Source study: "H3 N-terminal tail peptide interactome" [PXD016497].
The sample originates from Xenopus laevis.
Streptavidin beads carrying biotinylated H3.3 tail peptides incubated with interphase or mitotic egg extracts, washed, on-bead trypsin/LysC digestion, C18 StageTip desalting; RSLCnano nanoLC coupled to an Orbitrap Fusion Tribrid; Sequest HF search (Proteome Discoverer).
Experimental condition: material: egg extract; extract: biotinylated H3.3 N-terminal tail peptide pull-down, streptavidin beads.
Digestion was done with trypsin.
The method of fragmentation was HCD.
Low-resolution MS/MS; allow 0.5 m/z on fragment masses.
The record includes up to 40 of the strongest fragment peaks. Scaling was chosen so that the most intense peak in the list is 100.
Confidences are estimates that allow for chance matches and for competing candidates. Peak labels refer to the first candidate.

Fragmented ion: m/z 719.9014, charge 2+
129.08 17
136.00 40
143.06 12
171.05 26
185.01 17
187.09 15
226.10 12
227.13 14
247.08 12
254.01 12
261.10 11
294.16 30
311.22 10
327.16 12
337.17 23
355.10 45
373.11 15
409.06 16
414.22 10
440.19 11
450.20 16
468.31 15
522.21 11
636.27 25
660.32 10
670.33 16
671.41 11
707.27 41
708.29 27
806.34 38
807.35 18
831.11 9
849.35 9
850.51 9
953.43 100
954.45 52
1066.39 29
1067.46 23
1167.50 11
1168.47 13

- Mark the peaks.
  * 294.16 = y2 +FK
* 409.06 = y3 +D
* 522.21 = y4 +L
* 636.27 = y5 +N
* 707.27 = y6 +A
* 806.34 = y7 +V
* 953.43 = y8 +F
* 1066.39 = y9 +I
* 1167.50 = y10 +T
* 171.05 = b2 +LG
* 373.11 = b4 +TT
* 129.08 = y1-H2O
* 254.01 = b3-H2O
* 355.10 = b4-H2O
* 143.06 = a2
* 468.31 = y8-H2O^2 or b5-H2O
* 807.35 = y7 iso1
* 954.45 = y8 iso1
* 1067.46 = y9 iso1

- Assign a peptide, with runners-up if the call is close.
    LGTTIFVANLDFK, 0.99

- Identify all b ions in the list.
  b2 and b4.

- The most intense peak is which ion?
  At m/z 953.43 the ion is y8, which denotes the last 8 residues (FVANLDFK), charge 1+.

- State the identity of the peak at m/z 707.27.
  m/z 707.27 is identified as y6, representing the last 6 residues (ANLDFK), charge 1+.